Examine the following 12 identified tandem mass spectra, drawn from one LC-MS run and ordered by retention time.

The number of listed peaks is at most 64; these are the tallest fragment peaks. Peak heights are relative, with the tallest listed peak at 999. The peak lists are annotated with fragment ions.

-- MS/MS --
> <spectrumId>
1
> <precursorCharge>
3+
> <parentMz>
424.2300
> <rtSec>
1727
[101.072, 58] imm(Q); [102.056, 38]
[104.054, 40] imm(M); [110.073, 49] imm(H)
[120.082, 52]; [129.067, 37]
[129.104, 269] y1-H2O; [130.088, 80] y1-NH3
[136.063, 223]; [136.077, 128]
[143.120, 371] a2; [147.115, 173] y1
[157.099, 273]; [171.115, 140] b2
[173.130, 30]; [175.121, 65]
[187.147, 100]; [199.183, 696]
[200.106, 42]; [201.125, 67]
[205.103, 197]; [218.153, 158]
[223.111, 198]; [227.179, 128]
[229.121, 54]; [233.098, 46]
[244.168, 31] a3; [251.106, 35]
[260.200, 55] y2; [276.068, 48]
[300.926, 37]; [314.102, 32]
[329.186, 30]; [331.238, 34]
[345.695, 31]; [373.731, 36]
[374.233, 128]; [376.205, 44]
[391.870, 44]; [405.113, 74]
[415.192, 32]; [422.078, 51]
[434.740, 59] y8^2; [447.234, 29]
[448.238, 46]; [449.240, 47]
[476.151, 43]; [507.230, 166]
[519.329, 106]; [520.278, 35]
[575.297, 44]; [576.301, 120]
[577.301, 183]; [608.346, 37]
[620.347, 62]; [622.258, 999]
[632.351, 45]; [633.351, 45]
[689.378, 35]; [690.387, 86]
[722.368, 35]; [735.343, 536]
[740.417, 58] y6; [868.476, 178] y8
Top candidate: AVTMGATNQHLK
Reliability: good, 90%
Explained intensity: 21%
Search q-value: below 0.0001

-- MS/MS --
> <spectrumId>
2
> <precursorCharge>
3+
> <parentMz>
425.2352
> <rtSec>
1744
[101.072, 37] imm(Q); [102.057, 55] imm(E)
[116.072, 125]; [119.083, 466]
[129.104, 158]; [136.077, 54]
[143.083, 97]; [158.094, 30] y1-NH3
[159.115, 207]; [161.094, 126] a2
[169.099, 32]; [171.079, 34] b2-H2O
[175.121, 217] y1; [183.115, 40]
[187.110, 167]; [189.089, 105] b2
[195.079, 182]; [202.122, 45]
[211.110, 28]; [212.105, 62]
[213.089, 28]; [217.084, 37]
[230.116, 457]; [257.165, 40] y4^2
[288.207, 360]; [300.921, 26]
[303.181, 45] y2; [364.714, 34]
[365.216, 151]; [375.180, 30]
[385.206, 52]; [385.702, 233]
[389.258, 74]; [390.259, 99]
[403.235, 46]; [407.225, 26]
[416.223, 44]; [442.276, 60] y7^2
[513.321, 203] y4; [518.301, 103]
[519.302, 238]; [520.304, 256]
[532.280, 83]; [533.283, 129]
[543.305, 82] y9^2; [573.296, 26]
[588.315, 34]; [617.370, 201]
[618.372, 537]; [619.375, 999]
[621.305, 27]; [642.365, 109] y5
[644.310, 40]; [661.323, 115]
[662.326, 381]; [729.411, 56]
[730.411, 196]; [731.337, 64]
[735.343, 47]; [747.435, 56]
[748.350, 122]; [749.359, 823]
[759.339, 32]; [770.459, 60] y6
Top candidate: STSDIKEPIQR
Reliability: good, 90%
Explained intensity: 13%
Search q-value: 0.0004
Protein match: 16S rRNA (cytosine(967)-C(5))-methyltransferase (rsmB, A0AB35FYH1)

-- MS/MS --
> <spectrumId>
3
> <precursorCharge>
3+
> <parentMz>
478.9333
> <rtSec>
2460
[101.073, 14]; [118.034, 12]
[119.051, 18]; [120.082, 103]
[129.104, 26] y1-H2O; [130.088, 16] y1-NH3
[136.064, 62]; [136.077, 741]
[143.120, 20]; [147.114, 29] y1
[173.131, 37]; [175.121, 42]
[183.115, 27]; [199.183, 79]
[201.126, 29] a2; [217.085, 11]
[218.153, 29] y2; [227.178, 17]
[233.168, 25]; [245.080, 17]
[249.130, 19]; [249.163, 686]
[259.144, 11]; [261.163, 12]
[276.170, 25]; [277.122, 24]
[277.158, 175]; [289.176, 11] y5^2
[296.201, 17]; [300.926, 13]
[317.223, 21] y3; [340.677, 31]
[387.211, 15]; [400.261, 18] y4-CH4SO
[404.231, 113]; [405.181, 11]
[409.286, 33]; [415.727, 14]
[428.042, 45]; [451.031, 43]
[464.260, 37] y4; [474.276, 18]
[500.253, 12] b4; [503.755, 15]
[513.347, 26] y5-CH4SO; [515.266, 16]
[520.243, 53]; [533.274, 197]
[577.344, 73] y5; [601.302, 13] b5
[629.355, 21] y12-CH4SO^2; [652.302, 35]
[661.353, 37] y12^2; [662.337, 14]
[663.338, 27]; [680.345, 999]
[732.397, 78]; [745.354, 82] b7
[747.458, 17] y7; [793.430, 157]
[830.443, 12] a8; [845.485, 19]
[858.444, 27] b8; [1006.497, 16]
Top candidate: IDRDTSGLLM(ox)VAK
Reliability: good, 90%
Explained intensity: 11%
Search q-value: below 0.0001
Likely also present: YLFEQTR, 2+, precursor 478.75. Ions: 175.12 y1 | 276.17 y2 | 277.16 b2 | 404.23 y3 | 533.27 y4 | 680.35 y5 | 793.43 y6

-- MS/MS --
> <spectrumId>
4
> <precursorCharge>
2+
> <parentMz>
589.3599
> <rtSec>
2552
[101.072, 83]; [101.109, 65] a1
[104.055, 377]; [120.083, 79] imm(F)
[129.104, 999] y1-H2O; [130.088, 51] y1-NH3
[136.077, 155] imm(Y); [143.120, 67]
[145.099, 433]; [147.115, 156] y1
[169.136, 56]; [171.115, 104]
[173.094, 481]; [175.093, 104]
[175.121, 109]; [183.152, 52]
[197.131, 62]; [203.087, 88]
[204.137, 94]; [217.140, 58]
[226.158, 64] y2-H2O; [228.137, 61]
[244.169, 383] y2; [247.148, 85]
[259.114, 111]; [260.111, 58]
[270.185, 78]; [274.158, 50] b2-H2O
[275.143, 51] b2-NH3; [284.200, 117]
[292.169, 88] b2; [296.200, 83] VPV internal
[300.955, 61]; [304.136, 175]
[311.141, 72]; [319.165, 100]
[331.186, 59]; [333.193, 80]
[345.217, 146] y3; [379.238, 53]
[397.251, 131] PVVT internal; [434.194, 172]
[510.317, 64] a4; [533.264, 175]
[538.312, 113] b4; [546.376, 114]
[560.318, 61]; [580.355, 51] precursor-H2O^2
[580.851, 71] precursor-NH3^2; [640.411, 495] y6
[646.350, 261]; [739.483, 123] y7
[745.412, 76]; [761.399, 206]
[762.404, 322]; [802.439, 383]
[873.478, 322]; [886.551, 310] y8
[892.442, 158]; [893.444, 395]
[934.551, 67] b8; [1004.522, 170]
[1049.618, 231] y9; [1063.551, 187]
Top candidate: KYFVPVVTPK
Reliability: firm, 99%
Explained intensity: 39%
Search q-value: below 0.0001
Likely also present: TAMAGVLVDDGK, 2+, precursor 588.81. Ions: 173.09 b2 | 204.14 y2 | 304.14 b3 | 319.17 y3 | 434.19 y4 | 533.26 y5 | 646.35 y6 | 802.44 y8 | 873.48 y9 | 1004.52 y10

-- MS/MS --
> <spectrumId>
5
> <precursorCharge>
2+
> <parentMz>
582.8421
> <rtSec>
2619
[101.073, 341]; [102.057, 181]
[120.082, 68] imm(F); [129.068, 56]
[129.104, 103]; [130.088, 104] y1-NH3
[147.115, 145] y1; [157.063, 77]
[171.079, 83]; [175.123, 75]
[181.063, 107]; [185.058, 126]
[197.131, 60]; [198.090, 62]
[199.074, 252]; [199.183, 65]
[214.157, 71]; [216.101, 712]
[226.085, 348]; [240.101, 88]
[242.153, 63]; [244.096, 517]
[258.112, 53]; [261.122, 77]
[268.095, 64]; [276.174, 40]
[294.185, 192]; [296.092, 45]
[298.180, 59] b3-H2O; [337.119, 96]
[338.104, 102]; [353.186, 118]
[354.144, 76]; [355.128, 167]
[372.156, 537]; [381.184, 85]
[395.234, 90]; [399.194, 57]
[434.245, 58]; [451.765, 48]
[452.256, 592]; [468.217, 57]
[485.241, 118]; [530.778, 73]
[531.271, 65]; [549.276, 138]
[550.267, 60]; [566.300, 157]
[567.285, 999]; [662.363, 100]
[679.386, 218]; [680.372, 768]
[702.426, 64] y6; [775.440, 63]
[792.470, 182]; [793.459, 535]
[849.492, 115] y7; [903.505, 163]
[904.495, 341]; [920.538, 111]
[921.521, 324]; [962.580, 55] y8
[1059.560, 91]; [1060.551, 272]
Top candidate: TTIFVQSQIK
Reliability: good, 90%
Explained intensity: 5%
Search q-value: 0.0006

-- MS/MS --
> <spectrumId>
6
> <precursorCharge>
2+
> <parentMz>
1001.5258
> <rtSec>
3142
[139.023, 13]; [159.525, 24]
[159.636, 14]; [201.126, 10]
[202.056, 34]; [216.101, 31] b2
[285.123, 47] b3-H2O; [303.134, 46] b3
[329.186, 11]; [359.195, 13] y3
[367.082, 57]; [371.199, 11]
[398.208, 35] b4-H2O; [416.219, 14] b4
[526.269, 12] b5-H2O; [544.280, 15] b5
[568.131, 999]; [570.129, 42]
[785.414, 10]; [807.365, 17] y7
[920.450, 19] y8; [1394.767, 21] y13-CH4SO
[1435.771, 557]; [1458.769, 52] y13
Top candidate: TNSIQPLNTIITEM(ox)APDK
Reliability: good, 90%
Explained intensity: 15%
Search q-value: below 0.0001

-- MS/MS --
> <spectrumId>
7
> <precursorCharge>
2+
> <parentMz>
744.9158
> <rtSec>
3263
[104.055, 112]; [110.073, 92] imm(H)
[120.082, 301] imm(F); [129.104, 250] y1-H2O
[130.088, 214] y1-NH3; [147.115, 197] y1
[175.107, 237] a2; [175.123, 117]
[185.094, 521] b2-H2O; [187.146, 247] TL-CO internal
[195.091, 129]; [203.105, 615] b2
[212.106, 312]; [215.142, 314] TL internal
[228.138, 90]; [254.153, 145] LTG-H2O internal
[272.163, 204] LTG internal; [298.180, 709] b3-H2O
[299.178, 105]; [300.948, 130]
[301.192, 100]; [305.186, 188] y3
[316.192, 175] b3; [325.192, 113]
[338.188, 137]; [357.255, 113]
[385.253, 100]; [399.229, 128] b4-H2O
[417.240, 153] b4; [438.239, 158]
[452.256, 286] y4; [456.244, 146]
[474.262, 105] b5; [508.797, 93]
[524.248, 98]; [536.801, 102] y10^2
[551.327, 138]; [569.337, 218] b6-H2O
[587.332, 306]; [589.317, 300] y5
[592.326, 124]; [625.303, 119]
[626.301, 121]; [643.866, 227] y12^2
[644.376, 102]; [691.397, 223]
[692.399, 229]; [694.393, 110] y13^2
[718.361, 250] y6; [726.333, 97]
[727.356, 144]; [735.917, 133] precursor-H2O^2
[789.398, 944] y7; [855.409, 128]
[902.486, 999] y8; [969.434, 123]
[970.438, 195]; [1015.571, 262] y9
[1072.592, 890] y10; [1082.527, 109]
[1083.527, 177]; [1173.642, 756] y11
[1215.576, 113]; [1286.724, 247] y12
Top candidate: TTLTGLIAEHFGTK
Reliability: firm, 99%
Explained intensity: 70%
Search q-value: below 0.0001
Likely also present: GHIGLNVPNIMLDQTTGEYR, 3+, precursor 743.38. Ions: 175.12 y1 | 195.09 b2 | 338.19 y2 | 592.33 b6 | 625.30 y5 | 691.40 b7 | 969.43 y8 | 1082.53 y9

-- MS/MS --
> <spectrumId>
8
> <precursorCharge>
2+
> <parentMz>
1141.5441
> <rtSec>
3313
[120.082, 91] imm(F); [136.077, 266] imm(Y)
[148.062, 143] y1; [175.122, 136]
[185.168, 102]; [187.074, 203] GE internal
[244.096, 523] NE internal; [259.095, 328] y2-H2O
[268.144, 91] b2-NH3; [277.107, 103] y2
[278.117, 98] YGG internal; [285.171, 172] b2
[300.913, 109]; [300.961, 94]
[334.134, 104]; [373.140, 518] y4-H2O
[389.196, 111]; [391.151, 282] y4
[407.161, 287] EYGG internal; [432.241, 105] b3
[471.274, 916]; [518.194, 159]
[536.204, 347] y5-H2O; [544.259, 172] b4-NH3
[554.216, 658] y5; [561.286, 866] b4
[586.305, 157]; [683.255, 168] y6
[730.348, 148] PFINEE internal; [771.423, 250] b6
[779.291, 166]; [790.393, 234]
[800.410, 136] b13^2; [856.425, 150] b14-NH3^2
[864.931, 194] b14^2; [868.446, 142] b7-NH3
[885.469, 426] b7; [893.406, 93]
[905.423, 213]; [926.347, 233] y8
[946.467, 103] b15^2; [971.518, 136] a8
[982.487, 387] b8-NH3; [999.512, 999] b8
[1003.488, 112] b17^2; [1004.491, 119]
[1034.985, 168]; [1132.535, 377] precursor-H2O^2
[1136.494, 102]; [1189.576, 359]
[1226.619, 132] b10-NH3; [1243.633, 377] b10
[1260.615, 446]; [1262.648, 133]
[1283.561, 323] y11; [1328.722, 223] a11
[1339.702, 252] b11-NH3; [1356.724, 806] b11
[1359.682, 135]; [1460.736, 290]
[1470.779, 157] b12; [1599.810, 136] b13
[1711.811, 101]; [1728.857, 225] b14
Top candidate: QRFEPLNNPFINEEYGGEE
Reliability: good, 90%
Explained intensity: 73%
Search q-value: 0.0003
Protein match: Polyphosphate kinase (ppk, A0AB35G0G9)

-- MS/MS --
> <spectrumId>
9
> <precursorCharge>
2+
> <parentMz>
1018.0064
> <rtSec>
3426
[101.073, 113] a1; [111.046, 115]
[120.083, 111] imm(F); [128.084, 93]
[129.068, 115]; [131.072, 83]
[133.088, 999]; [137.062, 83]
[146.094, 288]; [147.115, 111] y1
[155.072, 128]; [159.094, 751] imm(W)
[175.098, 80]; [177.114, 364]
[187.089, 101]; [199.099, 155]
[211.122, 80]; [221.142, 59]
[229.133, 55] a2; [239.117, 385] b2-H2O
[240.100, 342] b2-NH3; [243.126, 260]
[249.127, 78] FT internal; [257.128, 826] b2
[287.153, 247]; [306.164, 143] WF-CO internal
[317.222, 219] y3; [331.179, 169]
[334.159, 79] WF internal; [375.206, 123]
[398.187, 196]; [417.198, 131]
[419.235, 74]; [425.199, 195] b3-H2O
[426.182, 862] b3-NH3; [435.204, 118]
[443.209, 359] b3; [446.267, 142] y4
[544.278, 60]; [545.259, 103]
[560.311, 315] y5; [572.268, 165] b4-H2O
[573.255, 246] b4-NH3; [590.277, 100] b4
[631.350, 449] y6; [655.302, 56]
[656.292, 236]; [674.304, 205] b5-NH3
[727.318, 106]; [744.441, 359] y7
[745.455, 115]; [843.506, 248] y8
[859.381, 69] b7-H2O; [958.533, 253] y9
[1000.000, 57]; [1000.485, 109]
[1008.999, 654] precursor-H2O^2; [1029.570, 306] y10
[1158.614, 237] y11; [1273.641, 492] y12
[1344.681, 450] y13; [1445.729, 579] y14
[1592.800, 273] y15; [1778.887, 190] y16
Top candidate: QQWFTADEADVLANEGLK
Reliability: firm, 99%
Explained intensity: 68%
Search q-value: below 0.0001

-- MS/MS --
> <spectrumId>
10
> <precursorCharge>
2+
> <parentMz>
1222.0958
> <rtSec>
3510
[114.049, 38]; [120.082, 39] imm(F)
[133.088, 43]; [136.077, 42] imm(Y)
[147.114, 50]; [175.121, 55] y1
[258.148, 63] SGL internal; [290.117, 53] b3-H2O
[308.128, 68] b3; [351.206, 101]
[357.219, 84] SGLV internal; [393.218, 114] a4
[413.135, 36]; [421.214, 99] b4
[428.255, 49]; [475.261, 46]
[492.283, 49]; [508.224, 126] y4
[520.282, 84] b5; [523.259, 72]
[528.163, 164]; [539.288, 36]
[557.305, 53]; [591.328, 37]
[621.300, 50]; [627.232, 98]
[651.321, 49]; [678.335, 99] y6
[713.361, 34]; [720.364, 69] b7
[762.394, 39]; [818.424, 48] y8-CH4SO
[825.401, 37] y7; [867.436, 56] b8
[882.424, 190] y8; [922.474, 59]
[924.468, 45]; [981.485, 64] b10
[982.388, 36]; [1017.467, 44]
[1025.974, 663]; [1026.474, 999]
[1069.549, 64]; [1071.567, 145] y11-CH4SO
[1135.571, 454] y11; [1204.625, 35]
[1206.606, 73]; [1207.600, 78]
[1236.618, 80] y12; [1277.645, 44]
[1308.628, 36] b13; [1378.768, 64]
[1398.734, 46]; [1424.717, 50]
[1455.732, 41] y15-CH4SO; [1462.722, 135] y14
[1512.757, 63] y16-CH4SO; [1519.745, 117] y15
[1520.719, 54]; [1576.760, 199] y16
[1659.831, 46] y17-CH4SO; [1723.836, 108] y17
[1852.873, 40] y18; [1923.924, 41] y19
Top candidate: YSGLVAEFGGPETPGVGFGIGM(ox)ER
Reliability: firm, 99%
Explained intensity: 46%
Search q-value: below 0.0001

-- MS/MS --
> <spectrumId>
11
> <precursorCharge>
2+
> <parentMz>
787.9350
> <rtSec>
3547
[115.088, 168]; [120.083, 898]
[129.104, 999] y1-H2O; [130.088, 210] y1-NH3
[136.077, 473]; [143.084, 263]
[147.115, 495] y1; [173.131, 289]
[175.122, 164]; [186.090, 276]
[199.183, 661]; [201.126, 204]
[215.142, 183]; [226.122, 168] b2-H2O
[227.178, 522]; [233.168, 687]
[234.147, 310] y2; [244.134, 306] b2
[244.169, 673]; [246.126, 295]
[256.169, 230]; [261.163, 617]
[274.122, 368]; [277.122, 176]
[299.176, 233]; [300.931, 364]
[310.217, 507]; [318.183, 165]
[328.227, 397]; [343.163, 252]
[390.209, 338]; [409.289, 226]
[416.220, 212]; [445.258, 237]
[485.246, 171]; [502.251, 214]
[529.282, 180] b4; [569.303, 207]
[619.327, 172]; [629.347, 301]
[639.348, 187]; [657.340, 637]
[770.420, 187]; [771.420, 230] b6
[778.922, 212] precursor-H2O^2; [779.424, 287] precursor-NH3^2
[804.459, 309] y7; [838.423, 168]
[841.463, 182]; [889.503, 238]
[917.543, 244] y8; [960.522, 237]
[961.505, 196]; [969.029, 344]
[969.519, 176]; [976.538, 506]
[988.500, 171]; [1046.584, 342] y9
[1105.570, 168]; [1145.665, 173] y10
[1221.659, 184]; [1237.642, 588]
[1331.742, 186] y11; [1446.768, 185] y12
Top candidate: KDWVELTIENLSK
Reliability: firm, 99%
Explained intensity: 24%
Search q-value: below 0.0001

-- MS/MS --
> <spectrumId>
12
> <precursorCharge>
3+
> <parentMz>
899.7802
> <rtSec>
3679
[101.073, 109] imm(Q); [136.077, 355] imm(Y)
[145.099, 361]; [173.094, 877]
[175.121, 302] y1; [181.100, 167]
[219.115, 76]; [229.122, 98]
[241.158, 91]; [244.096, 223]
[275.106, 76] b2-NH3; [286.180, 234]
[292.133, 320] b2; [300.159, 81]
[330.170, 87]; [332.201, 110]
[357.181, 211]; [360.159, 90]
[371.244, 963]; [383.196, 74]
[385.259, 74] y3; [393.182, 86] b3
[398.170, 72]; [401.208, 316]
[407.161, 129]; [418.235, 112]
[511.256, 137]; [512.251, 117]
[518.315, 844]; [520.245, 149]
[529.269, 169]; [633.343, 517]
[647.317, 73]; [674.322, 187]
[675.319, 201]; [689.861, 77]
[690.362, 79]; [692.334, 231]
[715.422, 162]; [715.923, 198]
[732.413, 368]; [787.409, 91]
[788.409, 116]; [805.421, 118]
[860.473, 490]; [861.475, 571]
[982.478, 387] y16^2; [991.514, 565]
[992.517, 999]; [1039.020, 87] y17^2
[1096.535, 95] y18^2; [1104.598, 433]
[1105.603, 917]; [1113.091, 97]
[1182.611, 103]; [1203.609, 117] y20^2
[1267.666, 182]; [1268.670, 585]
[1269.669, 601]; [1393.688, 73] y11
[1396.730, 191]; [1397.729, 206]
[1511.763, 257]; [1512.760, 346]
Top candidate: YQTLDLPMNEVFDWSEDKTPLR
Reliability: good, 90%
Explained intensity: 12%
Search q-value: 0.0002
Protein match: Uncharacterized protein (KII88_02895, A0AB35FYG9)
Likely also present: TALDQYLMQVDFPVR, 2+, precursor 898.47. Ions: 173.09 b2 | 286.18 b3 | 371.24 y3 | 401.21 b4 | 518.32 y4 | 529.27 b5 | 633.34 y5 | 692.33 b6 | 732.41 y6 | 805.42 b7 | 860.47 y7 | 991.51 y8 | 1104.60 y9 | 1267.67 y10

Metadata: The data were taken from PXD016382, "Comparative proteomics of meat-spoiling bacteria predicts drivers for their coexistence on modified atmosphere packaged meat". Protein cleavage by trypsin. Instrument used: Q Exactive HF-X. Fragmentation used: HCD.